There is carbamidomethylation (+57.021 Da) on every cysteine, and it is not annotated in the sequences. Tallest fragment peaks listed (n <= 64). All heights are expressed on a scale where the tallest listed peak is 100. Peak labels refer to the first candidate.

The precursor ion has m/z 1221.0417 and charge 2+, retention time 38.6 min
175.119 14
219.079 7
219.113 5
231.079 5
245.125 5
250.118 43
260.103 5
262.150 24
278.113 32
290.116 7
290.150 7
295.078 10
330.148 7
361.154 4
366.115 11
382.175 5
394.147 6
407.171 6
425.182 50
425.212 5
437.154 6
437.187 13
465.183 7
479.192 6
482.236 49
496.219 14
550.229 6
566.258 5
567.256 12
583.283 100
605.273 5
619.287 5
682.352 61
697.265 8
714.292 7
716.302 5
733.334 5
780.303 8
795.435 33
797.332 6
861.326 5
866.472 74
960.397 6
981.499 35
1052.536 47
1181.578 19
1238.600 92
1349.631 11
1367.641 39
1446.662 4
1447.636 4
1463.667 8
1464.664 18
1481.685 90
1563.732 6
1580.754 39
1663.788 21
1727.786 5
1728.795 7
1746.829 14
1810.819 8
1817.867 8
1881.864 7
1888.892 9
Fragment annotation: 175.119 -> y1; 262.150 -> y2; 425.212 -> y3; 482.236 -> y4; 583.283 -> y5; 682.352 -> y6; 795.435 -> y7; 866.472 -> y8; 981.499 -> y9; 1052.536 -> y10; 1181.578 -> y11; 1238.600 -> y12; 1367.641 -> y13; 1481.685 -> y14; 1580.754 -> y15; 1727.786 -> y16; 278.113 -> b2; 425.182 -> b3; 496.219 -> b4; 567.256 -> b5; 714.292 -> b6; 861.326 -> b7; 960.397 -> b8; 245.125 -> y2-NH3; 566.258 -> y5-NH3; 1349.631 -> y13-H2O; 1463.667 -> y14-H2O; 1464.664 -> y14-NH3; 1563.732 -> y15-NH3; 1663.788 -> y16-CH4SO; 1810.819 -> y17-CH4SO; 1881.864 -> y18-CH4SO; 260.103 -> b2-H2O; 407.171 -> b3-H2O; 479.192 -> b4-NH3; 550.229 -> b5-NH3; 697.265 -> b6-NH3; 797.332 -> b7-CH4SO; 250.118 -> a2; 219.079 -> internal-AM[Oxidation]; 219.113 -> internal-FA; 290.116 -> internal-AAM[Oxidation]; 290.150 -> internal-FAA; 295.078 -> internal-M[Oxidation]M[Oxidation]; 361.154 -> internal-M[Oxidation]VN; 366.115 -> internal-AM[Oxidation]M[Oxidation]; 382.175 -> internal-YFA; 394.147 -> internal-M[Oxidation]M[Oxidation]V; 437.154 -> internal-AAM[Oxidation]M[Oxidation]; 437.187 -> internal-FAAM[Oxidation]; 465.183 -> internal-AM[Oxidation]M[Oxidation]V; 1728.795 -> y16 13C
Matches:
1. NYFAAM[Oxidation]M[Oxidation]VNEGEADALVTGYSR - 99%
Chemical formula: C104H157N27O37S2
Precursor error: +0.5 ppm
Bond coverage: 20 of 21
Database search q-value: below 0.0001
Observed mass: 2440.069 Da

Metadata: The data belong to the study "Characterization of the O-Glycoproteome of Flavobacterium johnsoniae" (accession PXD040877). Sample source (organism): Flavobacterium johnsoniae UW101. Recorded for this sample: strain: UW101; extract: SDS-PAGE gel bands, trypsin digest. The sample was digested using trypsin. Measurements were performed with Orbitrap Fusion Lumos as the instrument.